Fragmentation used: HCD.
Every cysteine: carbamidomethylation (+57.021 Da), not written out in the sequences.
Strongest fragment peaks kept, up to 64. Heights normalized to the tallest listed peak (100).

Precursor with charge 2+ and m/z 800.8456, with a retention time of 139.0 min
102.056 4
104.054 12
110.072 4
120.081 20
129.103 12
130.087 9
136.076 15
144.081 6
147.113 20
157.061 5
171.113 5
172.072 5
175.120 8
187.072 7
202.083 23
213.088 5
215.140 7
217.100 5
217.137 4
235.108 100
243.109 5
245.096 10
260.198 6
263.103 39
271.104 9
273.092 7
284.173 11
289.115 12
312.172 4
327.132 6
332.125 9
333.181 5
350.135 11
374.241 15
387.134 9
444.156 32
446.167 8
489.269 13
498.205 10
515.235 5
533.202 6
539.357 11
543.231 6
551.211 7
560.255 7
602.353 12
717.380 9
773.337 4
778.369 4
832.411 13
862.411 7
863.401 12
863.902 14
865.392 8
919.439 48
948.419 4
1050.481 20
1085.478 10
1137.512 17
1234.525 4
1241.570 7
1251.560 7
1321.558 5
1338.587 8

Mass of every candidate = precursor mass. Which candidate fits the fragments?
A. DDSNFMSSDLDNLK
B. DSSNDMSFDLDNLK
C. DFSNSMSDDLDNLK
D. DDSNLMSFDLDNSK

C.

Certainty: very high, 99%
Fragment matches: {"y1": 147.113, "y2": 260.198, "y3": 374.241, "y4": 489.269, "y5": 602.353, "y6": 717.380, "y7": 832.411, "y8": 919.439, "y9": 1050.481, "y10": 1137.512, "y11": 1251.560, "y12": 1338.587, "b2": 263.103, "b3": 350.135, "b5": 551.211, "y1-H2O": 129.103, "y1-NH3": 130.087, "y10-H2O++": 560.255, "y11-NH3": 1234.525, "y12-NH3": 1321.558, "b2-H2O": 245.096, "b3-H2O": 332.125, "b4-H2O": 446.167, "b5-H2O": 533.202, "a2": 235.108, "int(SN)": 202.083, "int(SNS-H2O)": 271.104, "int(SNS)": 289.115, "imm(M)": 104.054, "imm(F)": 120.081}